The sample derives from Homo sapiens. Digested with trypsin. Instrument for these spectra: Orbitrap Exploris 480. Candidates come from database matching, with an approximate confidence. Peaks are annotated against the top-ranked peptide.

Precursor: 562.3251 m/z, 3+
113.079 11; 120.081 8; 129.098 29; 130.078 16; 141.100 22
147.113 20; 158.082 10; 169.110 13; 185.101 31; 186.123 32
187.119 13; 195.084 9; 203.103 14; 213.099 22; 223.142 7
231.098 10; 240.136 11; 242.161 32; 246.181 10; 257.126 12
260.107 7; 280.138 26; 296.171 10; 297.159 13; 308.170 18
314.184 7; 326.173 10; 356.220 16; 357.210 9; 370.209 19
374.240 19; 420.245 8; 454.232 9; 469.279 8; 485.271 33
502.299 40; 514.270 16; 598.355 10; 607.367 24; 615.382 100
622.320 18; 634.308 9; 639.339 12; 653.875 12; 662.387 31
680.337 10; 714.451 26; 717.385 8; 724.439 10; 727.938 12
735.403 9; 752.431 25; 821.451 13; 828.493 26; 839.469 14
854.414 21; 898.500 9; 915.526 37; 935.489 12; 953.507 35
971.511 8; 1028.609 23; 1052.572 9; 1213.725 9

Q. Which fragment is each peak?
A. 147.113 y1 +K, 246.181 y2 +V, 374.240 y3 +Q, 502.299 y4 +Q, 615.382 y5 +L, 714.451 y6 +V, 828.493 y7 +N, 915.526 y8 +S, 1028.609 y9 +L, 1213.725 y10 +K[+57.0215], 607.367 y10++, 727.938 y12++ +IQ, 231.098 b2 +ET, 971.511 b8, 357.210 y3-NH3, 485.271 y4-NH3, 598.355 y5-NH3, 898.500 y8-NH3, 662.387 y11-H2O++, 326.173 b3-H2O, 454.232 b4-H2O, 639.339 b5-H2O, 752.431 b6-H2O, 839.469 b7-H2O, 953.507 b8-H2O, 1052.572 b9-H2O, 203.103 a2, 257.126 QQ internal, 314.184 QK[+57.0215] internal, 370.209 LQQ internal, 469.279 VLQQ internal

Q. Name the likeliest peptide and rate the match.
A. ETIQK[+57.0215]LSNVLQQVK
Probability: 0.90

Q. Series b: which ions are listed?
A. b2 and b8.

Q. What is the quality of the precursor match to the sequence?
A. The theoretical m/z is 562.3246, which gives an error of +0.9 ppm.

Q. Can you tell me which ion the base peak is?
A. The peak at m/z 615.382 is the ion y5, which here means the last 5 residues (LQQVK), charge 1+.